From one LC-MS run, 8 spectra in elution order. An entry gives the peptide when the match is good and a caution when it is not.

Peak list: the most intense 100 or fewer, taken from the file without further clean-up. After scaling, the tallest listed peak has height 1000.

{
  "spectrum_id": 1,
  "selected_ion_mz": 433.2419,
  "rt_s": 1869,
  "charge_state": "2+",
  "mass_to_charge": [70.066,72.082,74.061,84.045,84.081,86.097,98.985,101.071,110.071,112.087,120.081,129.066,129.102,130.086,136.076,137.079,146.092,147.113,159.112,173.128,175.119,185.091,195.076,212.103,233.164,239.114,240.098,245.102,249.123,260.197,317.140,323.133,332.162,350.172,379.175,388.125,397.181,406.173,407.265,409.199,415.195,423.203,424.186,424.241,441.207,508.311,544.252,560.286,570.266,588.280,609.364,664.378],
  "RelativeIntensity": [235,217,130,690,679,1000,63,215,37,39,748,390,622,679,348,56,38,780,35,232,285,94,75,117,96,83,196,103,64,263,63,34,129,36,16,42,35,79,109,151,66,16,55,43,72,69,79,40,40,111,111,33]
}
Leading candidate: QQTTFIK - confident
Elemental formula: C39H64N10O12 | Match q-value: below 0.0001 | Residues whose order the peaks leave open: none
Annotated peaks:
ion	m/z
y1	147.113
y2	260.197
y3	407.265
y4	508.311
y5	609.364
y1-H2O	129.102
y1-NH3	130.086
b2-H2O	239.114
b2-NH3	240.098
b4-H2O	441.207
b5-H2O	588.280
a1	101.071
precursor-H2O 2+	424.241
TF internal	249.123
TTF-H2O internal	332.162
TTF internal	350.172
T immonium	74.061
Q-NH3 immonium	84.045
K-NH3 immonium	84.081
L/I immonium	86.097
F immonium	120.081

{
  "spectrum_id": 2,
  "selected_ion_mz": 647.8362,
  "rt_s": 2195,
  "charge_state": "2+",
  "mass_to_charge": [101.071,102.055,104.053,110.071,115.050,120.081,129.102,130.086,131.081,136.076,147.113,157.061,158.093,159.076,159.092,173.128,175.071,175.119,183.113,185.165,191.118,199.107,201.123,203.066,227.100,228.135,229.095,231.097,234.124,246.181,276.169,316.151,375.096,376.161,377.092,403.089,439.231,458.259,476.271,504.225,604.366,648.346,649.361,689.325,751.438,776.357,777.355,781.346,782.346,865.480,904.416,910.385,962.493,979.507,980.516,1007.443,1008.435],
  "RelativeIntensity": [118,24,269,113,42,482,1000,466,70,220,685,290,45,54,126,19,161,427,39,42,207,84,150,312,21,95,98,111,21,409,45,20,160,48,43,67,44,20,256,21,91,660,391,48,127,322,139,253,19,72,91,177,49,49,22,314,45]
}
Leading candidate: SDLNNFKTEVK - confident
Elemental formula: C56H91N15O20 | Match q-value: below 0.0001 | Residues whose order the peaks leave open: S1-D2, T8-E9
Annotated peaks:
ion	m/z
y1	147.113
y2	246.181
y4	476.271
y5	604.366
y6	751.438
y7	865.480
b2	203.066
b3	316.151
y1-H2O	129.102
y1-NH3	130.086
y4-H2O	458.259
y8-NH3	962.493
a2	175.071
NNF internal	376.161
E immonium	102.055
F immonium	120.081

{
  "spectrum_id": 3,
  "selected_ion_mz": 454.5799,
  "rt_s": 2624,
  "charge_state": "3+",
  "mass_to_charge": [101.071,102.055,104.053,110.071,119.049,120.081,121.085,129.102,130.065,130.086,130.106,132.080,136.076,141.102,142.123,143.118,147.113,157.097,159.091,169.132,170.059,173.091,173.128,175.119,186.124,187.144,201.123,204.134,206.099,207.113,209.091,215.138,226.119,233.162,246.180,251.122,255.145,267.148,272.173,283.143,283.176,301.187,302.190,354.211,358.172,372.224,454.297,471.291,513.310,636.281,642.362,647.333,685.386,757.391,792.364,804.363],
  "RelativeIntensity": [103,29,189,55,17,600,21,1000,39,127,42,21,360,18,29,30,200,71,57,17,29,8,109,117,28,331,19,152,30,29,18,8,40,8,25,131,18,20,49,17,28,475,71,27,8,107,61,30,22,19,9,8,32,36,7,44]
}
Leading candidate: GVMFNKDVVAPGK - confident
Elemental formula: C61H100N16O17S | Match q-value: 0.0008 | Residues whose order the peaks leave open: G1-V2, M3-K6
Annotated peaks:
ion	m/z
y1	147.113
y2	204.134
y3	301.187
y4	372.224
y5	471.291
y7	685.386
b2	157.097
b7	792.364
y1-NH3	130.086
y2-H2O	186.124
y3-H2O	283.176
y4-H2O	354.211
a2	129.102
APG internal	226.119
NKD internal	358.172
M immonium	104.053
F immonium	120.081
F immonium 13C	121.085
a2 13C	130.106
y3 13C	302.190

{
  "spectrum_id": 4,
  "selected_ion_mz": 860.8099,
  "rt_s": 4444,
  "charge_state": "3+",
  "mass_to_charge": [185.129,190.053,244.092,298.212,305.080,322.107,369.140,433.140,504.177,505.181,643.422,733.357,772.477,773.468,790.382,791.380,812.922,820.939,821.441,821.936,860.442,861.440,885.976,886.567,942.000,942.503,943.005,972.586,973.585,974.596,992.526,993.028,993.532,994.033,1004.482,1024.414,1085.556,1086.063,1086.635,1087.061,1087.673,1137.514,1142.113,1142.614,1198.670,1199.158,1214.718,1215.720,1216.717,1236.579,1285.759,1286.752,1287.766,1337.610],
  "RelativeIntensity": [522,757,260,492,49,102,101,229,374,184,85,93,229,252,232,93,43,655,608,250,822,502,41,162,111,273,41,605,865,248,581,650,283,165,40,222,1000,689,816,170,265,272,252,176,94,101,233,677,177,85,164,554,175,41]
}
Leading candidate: AILLWTLEPGERDALLANEATKR - probable
Elemental formula: C115H190N32O35 | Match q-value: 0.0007 | Species: Arabidopsis thaliana | Residues whose order the peaks leave open: A1-I2, L7-E8, P9-D13, A14-R23
Annotated peaks:
ion	m/z
y10	1086.635
y15 2+	820.939
y17 2+	942.000
y18 2+	992.526
y19 2+	1085.556
y20 2+	1142.113
b2	185.129
b3	298.212
y15 2+ 13C	821.441
y15 2+ 13C2	821.936
y18 2+ 13C	993.028
y18 2+ 13C2	993.532
y18 2+ 13C3	994.033
y19 2+ 13C	1086.063
y20 2+ 13C	1142.614

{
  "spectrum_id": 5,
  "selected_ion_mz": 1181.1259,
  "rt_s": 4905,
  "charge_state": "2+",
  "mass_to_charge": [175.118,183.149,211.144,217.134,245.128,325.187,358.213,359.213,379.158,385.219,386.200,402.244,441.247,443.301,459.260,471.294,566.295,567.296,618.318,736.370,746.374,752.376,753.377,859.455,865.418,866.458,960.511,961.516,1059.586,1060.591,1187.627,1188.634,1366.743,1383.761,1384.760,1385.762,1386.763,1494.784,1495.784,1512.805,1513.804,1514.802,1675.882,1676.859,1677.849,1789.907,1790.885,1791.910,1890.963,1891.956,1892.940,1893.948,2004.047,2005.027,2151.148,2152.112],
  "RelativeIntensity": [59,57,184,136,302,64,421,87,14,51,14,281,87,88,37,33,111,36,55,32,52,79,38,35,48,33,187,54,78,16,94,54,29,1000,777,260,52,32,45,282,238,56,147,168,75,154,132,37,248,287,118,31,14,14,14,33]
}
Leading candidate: LPFITNYEPVQVTLQTDQVR - confident
Elemental formula: C107H169N27O33 | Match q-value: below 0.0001 | Residues whose order the peaks leave open: L1-P2, P9-V10, T16-D17, Q18-V19
Annotated peaks:
ion	m/z
y1	175.118
y3	402.244
y5	618.318
y6	746.374
y7	859.455
y8	960.511
y9	1059.586
y10	1187.627
y12	1383.761
y13	1512.805
y14	1675.882
y15	1789.907
y16	1890.963
y17	2004.047
y18	2151.148
b2	211.144
b3	358.213
b4	471.294
y3-NH3	385.219
y12-NH3	1366.743
y13-H2O	1494.784
y13-NH3	1495.784
a2	183.149
a4	443.301
PF-CO internal	217.134
PF internal	245.128
PVQ internal	325.187
PFIT internal	459.260
PFITNY internal	736.370
b3 13C	359.213
y8 13C	961.516
y9 13C	1060.591
y10 13C	1188.634
y12 13C	1384.760
y12 13C2	1385.762
y12 13C3	1386.763
y13 13C	1513.804
y13 13C2	1514.802
y16 13C	1891.956

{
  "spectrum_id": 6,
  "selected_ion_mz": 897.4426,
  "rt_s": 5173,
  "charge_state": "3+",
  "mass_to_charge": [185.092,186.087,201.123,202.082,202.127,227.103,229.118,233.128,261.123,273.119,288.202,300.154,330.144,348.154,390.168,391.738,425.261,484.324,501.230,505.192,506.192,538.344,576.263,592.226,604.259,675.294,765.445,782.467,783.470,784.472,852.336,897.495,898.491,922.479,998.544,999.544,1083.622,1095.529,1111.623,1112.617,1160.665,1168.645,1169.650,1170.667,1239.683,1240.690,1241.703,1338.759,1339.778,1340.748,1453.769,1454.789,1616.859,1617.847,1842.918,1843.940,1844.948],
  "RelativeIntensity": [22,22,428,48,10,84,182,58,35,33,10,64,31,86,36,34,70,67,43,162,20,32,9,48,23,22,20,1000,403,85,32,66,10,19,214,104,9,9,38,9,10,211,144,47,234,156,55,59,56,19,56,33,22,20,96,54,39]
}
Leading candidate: DIANSPYSPEYDVAGITDPFLHIR - confident
Elemental formula: C122H180N30O39 | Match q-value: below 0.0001 | Residues whose order the peaks leave open: D1-I2, N4-S5, P6-S8, P9-E10, T17-D18, P19-F20, I23-R24
Annotated peaks:
ion	m/z
y2	288.202
y3	425.261
y4	538.344
y6	782.467
y6 2+	391.738
y8	998.544
y9	1111.623
y10	1168.645
y11	1239.683
y12	1338.759
y13	1453.769
y14	1616.859
y16	1842.918
b2	229.118
b3	300.154
b5	501.230
y6-NH3	765.445
a2	201.123
SP internal	185.092
AN internal	186.087
NS internal	202.082
PE internal	227.103
PY-CO internal	233.128
PY internal	261.123
ANS internal	273.119
SPY-H2O internal	330.144
SPY internal	348.154
PEY internal	390.168
PEYD internal	505.192
PEYDV internal	604.259
PEYDVA internal	675.294
a2 13C	202.127
PEYD internal 13C	506.192
y6 13C	783.470
y6 13C2	784.472
y8 13C	999.544
y9 13C	1112.617
y10 13C	1169.650
y11 13C	1240.690
y11 13C2	1241.703

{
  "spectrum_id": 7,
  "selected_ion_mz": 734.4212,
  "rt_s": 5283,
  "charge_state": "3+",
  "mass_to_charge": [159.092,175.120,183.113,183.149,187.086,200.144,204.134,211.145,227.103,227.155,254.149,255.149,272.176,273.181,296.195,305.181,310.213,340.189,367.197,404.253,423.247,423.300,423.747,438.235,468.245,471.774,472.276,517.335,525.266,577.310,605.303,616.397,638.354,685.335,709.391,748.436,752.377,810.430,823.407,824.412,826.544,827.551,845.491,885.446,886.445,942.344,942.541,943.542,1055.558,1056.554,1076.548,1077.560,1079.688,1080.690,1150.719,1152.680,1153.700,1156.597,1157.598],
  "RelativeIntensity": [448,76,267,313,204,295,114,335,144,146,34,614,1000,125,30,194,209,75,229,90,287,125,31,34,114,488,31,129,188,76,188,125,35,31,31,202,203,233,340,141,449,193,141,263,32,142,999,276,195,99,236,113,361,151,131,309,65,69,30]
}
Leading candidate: WIPELQHFAPGVPIVLVGTK - possible; or WIPELQHFAPGVPLVLVGTK - possible
The sequence fits with Ile and with Leu.
Annotated peaks (top candidate):
ion	m/z
y3	305.181
y4	404.253
y5	517.335
y6	616.397
y8	826.544
y11	1079.688
y12	1150.719
y18-H2O 2+	942.541
a2	272.176
PGV internal	254.149
VPI internal	310.213
IPE internal	340.189
PIVL internal	423.300
PELQ internal	468.245
PELQH internal	605.303
PELQHF internal	752.377
W immonium	159.092
a2 13C	273.181
y8 13C	827.551
y11 13C	1080.690

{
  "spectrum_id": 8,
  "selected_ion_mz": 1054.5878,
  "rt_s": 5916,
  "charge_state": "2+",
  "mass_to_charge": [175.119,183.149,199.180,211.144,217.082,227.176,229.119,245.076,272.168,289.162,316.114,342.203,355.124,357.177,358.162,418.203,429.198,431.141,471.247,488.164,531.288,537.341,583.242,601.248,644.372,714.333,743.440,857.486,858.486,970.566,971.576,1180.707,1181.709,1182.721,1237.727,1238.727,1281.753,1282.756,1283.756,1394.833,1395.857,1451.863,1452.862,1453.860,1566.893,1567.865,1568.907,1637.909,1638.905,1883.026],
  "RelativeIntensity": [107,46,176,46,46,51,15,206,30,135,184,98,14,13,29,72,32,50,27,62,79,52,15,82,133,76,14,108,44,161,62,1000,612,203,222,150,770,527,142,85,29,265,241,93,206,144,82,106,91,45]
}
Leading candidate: LIDEADGITPILNVLLENR - confident
Elemental formula: C93H158N24O31 | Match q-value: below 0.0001 | Residues whose order the peaks leave open: P10-I11
Annotated peaks:
ion	m/z
y1	175.119
y2	289.162
y3	418.203
y4	531.288
y5	644.372
y6	743.440
y7	857.486
y8	970.566
y10	1180.707
y11	1281.753
y12	1394.833
y13	1451.863
y14	1566.893
y15	1637.909
b2	227.176
b3	342.203
b4	471.247
b7	714.333
a2	199.180
PI-CO internal	183.149
PI internal	211.144
DE-CO internal	217.082
ID internal	229.119
DE internal	245.076
DEA internal	316.114
LEN internal	357.177
IDE internal	358.162
IDEA internal	429.198
DEAD internal	431.141
PILNV internal	537.341
y7 13C	858.486
y8 13C	971.576
y10 13C	1181.709
y10 13C2	1182.721
y11 13C	1282.756
y11 13C2	1283.756
y13 13C	1452.862
y13 13C2	1453.860
y15 13C	1638.905

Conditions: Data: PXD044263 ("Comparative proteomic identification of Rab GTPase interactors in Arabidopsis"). Sample: Arabidopsis thaliana. Recorded for this sample: strain: Col-0; material: roots; treatment: naphthyl acetic acid; dose: 5 µM; time: 3 days after treatment (17 days growth); medium: 0.3x Murashige and Skoog, 1% sucrose, liquid; extract: anti-GFP co-immunoprecipitation of crosslinked microsomes. The digest was prepared with trypsin. The peptides were measured on Q Exactive.